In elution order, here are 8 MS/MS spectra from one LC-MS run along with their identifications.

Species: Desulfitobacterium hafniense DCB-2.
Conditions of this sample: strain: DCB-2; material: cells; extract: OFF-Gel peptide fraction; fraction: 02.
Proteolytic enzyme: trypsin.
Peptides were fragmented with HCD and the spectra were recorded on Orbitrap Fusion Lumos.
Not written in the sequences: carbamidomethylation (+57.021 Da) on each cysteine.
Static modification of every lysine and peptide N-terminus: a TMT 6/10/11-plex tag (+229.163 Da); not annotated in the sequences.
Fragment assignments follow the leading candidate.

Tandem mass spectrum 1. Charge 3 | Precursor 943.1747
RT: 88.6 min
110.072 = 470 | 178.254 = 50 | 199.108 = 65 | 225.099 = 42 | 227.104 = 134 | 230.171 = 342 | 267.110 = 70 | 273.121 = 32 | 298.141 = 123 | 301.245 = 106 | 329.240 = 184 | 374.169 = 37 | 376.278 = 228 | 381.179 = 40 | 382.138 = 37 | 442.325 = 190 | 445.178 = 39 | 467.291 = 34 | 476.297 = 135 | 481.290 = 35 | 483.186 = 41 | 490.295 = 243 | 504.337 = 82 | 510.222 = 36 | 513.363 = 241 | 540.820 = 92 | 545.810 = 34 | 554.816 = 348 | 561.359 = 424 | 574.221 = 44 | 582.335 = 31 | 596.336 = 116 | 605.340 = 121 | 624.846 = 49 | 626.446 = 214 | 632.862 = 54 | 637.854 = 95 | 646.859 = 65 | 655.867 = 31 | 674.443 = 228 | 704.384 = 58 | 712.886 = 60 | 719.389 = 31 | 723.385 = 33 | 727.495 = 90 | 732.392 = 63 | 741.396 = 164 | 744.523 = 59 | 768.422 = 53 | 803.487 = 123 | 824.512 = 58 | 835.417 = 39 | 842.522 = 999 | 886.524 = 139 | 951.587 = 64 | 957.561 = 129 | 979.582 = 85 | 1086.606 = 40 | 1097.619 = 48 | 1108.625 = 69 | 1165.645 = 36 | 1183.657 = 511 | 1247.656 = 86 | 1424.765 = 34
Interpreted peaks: 376.278 y1 +K, 504.337 y2 +Q, 561.359 y3 +G, 674.443 y4 +L, 803.487 y5 +E, 1247.656 y9, 329.240 b1 +V, 442.325 b2 +L, 513.363 b3 +A, 626.446 b4 +L, 727.495 b5 +T, 842.522 b6 +D, 979.582 b7 +H, 490.295 b7^2+, 1108.625 b8 +E, 554.816 b8^2+, 605.340 b9^2+ +T, 655.867 b10^2+ +T, 1424.765 b11 +N, 712.886 b11^2+, 741.396 b12^2+ +G, 886.524 y6-CH4SO, 957.561 y7-CH4SO, 1086.606 y8-CH4SO, 1183.657 y9-CH4SO, 824.512 b6-H2O, 481.290 b7-H2O^2+, 545.810 b8-H2O^2+, 596.336 b9-H2O^2+, 646.859 b10-H2O^2+, 732.392 b12-H2O^2+, 301.245 a1, 951.587 a7, 199.108 internal-PE-CO, 227.104 internal-PE, 267.110 internal-HE, 273.121 internal-TNG, 298.141 internal-PEA, 374.169 internal-TTNG, 382.138 internal-DHE, 445.178 internal-PEAM(ox), 483.186 internal-TDHE, 574.221 internal-PEAM(ox)E, 110.072 immonium H, 230.171 intact tag
Assignment: VLALTDHETTNGVPEAM(ox)ELGQK, very strong
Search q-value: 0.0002 | Residues whose order the peaks leave open: P14-M17

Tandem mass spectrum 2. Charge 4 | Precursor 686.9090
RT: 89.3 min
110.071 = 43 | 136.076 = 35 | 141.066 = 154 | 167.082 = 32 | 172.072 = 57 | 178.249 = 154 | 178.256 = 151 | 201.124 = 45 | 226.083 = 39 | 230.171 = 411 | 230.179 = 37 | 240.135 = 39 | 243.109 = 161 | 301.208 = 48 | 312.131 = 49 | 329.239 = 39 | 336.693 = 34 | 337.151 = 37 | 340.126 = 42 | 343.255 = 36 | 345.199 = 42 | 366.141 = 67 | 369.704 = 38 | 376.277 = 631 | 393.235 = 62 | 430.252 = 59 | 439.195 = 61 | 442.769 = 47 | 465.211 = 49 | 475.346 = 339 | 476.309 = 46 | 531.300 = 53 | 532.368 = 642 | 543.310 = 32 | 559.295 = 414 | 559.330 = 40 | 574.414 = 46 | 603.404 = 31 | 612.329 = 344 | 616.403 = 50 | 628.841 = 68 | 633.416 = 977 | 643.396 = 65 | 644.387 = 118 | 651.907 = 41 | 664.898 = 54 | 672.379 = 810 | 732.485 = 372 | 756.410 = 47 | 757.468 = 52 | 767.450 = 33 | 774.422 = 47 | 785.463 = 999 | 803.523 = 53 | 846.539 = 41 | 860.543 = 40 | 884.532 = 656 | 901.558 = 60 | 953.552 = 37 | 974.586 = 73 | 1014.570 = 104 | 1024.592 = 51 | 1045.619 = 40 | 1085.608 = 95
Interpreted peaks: 376.277 y1 +K, 475.346 y2 +V, 574.414 y3 +V, 345.199 b1 +D, 774.422 b5, 756.410 b5-H2O, 230.171 intact tag
Assignment: DINTTVVTKPDLTGQEVVK, strong
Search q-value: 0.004 | Residues whose order the peaks leave open: I2-T5, V6-E16

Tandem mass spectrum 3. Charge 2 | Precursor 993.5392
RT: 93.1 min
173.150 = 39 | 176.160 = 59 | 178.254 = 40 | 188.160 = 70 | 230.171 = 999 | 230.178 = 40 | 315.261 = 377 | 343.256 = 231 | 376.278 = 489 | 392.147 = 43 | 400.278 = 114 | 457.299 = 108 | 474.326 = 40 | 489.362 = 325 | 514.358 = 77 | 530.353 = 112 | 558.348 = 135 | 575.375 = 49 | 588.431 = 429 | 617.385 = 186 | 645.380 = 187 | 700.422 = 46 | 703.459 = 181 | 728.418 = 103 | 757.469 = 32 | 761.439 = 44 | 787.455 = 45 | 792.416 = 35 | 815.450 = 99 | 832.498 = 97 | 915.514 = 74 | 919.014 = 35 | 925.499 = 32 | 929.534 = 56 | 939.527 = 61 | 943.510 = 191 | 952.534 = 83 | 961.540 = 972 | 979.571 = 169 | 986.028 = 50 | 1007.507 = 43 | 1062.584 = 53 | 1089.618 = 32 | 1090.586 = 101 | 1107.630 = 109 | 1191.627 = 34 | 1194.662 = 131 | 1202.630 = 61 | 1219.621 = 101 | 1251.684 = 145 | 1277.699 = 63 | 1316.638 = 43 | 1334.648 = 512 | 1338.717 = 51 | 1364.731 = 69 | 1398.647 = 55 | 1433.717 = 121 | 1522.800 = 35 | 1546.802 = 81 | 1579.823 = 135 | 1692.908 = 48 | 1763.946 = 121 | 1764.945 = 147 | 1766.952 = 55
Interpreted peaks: 376.278 y1 +K, 489.362 y2 +L, 588.431 y3 +V, 703.459 y4 +D, 832.498 y5 +E, 979.571 y6 +F, 1107.630 y7 +Q, 1194.662 y8 +S, 343.256 b1 +I, 400.278 b2 +G, 457.299 b3 +G, 558.348 b4 +T, 645.380 b5 +S, 792.416 b6 +M(ox), 1007.507 b8 +SQ, 1398.647 b11 +FED, 1089.618 y7-H2O, 1277.699 y9-CH4SO, 1364.731 y10-CH4SO, 1522.800 y12-CH4SO, 1579.823 y13-CH4SO, 728.418 b6-CH4SO, 815.450 b7-CH4SO, 943.510 b8-CH4SO, 1090.586 b9-CH4SO, 1219.621 b10-CH4SO, 1334.648 b11-CH4SO, 1433.717 b12-CH4SO, 1546.802 b13-CH4SO, 315.261 a1, 530.353 a4, 617.385 a5, 961.540 p-CH4SO^2+, 392.147 internal-FED, 230.171 intact tag
Assignment: IGGTSM(ox)SQFEDVLK, very strong
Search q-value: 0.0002 | Residues whose order the peaks leave open: none

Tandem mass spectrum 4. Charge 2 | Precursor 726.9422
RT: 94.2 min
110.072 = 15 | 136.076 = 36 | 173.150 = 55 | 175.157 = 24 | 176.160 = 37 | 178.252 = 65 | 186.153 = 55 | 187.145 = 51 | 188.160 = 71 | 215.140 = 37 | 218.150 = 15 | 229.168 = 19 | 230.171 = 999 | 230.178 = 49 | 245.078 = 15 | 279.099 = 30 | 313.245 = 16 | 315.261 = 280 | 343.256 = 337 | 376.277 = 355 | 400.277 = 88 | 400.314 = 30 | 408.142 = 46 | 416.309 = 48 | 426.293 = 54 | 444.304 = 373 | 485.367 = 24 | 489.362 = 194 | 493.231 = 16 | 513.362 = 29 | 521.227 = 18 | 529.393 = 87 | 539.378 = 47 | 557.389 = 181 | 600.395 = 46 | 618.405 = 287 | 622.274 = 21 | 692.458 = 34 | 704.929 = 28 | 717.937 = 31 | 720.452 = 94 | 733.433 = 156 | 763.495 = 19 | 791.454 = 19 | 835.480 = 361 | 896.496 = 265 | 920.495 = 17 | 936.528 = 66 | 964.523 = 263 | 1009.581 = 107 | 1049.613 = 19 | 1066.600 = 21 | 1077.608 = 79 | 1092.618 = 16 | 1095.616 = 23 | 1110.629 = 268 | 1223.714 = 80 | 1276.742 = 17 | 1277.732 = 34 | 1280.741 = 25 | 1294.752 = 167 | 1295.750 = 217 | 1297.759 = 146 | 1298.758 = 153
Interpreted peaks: 376.277 y1 +K, 489.362 y2 +I, 618.405 y3 +E, 733.433 y4 +D, 896.496 y5 +Y, 1009.581 y6 +I, 1110.629 y7 +T, 343.256 b1 +I, 444.304 b2 +T, 557.389 b3 +I, 720.452 b4 +Y, 835.480 b5 +D, 964.523 b6 +E, 1077.608 b7 +I, 600.395 y3-H2O, 1092.618 y7-H2O, 426.293 b2-H2O, 539.378 b3-H2O, 315.261 a1, 416.309 a2, 529.393 a3, 692.458 a4, 936.528 a6, 1049.613 a7, 717.937 p-H2O^2+, 187.145 internal-TI-CO, 215.140 internal-TI, 245.078 internal-DE, 279.099 internal-YD, 408.142 internal-YDE, 493.231 internal-TIYD, 521.227 internal-IYDE, 136.076 immonium Y, 230.171 intact tag
Assignment: ITIYDEIK, very strong
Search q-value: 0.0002 | Residues whose order the peaks leave open: none

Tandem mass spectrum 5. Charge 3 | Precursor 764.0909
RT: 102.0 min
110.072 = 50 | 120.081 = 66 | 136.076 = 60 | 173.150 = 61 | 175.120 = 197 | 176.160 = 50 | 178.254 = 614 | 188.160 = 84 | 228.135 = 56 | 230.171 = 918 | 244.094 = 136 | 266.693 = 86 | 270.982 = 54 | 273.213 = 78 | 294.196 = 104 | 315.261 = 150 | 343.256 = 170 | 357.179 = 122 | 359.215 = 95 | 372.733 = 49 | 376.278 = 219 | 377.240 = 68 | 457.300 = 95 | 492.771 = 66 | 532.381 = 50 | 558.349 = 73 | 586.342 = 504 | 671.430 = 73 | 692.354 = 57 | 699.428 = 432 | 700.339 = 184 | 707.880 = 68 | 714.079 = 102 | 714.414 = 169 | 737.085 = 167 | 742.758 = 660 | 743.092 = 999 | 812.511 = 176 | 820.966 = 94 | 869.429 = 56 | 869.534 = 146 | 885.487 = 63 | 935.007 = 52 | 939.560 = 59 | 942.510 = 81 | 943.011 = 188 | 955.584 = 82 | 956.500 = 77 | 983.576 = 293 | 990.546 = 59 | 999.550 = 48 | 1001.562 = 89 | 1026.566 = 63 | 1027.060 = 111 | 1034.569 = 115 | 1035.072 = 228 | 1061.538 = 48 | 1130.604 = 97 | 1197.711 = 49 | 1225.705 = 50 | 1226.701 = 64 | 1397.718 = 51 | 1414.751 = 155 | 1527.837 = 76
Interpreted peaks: 175.120 y1 +R, 532.381 y2 +K, 266.693 y2^2+, 343.256 b1 +I, 457.300 b2 +N, 586.342 b3 +E, 699.428 b4 +L, 812.511 b5 +L, 869.534 b6 +G, 983.576 b7 +N, 1225.705 b9 +LE, 1001.562 y6-CH4SO, 1130.604 y7-CH4SO, 1414.751 y10-CH4SO, 1527.837 y11-CH4SO, 315.261 a1, 558.349 a3, 671.430 a4, 955.584 a7, 1197.711 a9, 742.758 p-CH4SO^3+, 357.179 internal-NEL, 230.171 intact tag, 743.092 p-CH4SO^3+ isotope, 1226.701 b9 isotope
Assignment: INELLGNLEQEEM(ox)KR, very strong
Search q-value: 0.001 | Residues whose order the peaks leave open: L8-E9, Q10-M13

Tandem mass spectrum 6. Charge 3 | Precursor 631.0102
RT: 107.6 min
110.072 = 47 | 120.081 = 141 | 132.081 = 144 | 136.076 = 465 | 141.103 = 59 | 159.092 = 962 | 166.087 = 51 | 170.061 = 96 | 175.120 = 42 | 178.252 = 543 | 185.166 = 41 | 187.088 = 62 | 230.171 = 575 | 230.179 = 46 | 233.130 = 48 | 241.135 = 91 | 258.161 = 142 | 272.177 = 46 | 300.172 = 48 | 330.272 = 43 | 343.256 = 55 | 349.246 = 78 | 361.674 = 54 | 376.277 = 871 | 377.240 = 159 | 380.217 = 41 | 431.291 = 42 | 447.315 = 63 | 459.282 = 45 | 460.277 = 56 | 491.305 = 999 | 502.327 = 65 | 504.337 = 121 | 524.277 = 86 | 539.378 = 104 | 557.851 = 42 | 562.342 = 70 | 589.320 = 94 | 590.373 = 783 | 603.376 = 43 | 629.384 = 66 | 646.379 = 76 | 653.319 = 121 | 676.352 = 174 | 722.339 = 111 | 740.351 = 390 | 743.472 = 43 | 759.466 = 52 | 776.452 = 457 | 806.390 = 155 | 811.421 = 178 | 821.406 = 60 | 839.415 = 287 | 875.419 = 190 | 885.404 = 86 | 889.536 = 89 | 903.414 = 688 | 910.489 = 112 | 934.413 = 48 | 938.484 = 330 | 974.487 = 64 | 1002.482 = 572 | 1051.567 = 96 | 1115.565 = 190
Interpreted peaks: 376.277 y1 +K, 491.305 y2 +D, 590.373 y3 +V, 776.452 y4 +W, 889.536 y5 +I, 377.240 b1 +F, 524.277 b2 +M(ox), 653.319 b3 +E, 740.351 b4 +S, 903.414 b5 +Y, 1002.482 b6 +V, 1115.565 b7 +I, 380.217 y4-NH3^2+, 460.277 b2-CH4SO, 589.320 b3-CH4SO, 676.352 b4-CH4SO, 722.339 b4-H2O, 839.415 b5-CH4SO, 885.404 b5-H2O, 938.484 b6-CH4SO, 1051.567 b7-CH4SO, 349.246 a1, 875.419 a5, 974.487 a6, 272.177 internal-IW-CO, 300.172 internal-IW, 120.081 immonium F, 136.076 immonium Y, 159.092 immonium W, 230.171 intact tag
Assignment: FM(ox)ESYVIWVDK, very strong
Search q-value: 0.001 | Residues whose order the peaks leave open: none

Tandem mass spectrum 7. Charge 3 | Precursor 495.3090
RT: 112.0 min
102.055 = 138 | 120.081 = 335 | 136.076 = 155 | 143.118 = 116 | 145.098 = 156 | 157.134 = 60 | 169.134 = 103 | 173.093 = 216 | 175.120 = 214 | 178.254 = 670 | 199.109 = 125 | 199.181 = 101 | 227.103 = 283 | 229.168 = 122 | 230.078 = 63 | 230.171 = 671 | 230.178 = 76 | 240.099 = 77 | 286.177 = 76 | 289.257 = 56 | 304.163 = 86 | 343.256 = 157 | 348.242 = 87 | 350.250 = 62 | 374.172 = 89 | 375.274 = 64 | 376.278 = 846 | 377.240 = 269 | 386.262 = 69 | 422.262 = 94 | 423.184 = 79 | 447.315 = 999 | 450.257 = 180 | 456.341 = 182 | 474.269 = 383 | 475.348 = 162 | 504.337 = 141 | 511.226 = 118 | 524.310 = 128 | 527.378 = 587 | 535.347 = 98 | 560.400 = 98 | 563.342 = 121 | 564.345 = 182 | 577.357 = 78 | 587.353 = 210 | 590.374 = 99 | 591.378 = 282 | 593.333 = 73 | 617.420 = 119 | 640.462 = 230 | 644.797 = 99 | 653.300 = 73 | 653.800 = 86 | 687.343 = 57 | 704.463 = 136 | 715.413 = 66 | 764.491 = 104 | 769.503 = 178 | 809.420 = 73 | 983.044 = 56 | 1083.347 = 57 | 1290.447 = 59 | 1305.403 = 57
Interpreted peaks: 175.120 y1 +R, 304.163 y2 +E, 474.269 y4 +GL, 587.353 y5 +L, 715.413 y6 +Q, 343.256 b1 +I, 456.341 b2 +L, 527.378 b3 +A, 640.462 b4 +L, 769.503 b5 +E, 102.055 immonium E, 230.171 intact tag
Assignment: ILALEQLGLER, very strong
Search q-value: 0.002 | Residues whose order the peaks leave open: G8-L9

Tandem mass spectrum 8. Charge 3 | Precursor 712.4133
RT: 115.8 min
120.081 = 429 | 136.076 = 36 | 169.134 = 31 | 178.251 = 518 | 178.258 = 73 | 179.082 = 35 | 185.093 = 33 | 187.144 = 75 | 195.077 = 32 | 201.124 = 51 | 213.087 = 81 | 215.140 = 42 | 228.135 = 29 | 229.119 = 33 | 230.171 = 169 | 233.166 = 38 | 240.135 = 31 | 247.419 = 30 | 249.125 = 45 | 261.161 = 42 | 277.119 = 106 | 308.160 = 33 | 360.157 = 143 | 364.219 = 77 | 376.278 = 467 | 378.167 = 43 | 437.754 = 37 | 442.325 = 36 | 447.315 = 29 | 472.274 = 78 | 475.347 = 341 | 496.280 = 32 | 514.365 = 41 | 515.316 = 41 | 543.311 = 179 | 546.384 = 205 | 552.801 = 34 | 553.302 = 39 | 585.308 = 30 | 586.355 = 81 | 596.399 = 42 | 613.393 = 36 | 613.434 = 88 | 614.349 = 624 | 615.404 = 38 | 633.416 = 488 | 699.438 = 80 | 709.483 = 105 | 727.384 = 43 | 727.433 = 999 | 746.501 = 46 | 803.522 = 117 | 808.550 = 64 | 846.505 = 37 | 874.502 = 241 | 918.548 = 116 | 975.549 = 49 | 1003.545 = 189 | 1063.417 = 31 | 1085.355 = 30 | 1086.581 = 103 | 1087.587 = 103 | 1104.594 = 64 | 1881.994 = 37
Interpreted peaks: 376.278 y1 +K, 475.347 y2 +V, 546.384 y3 +A, 633.416 y4 +S, 746.501 y5 +L, 803.522 y6 +G, 918.548 y7 +D, 472.274 b3 +AGN, 543.311 b4 +A, 614.349 b5 +A, 727.433 b6 +L, 874.502 b7 +F, 1003.545 b8 +E, 1104.594 b9 +T, 615.404 y4-H2O, 1086.581 b9-H2O, 515.316 a4, 586.355 a5, 699.438 a6, 846.505 a7, 975.549 a8, 187.144 internal-TL-CO, 201.124 internal-LS, 215.140 internal-TL, 229.119 internal-LD, 233.166 internal-LF-CO, 249.125 internal-FE-CO, 261.161 internal-LF, 277.119 internal-FE, 360.157 internal-FET-H2O, 378.167 internal-FET, 120.081 immonium F, 230.171 intact tag, 1087.587 b9-H2O isotope
Assignment: AGNAALFETLDGLSAVK, very strong
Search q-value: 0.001 | Residues whose order the peaks leave open: A1-N3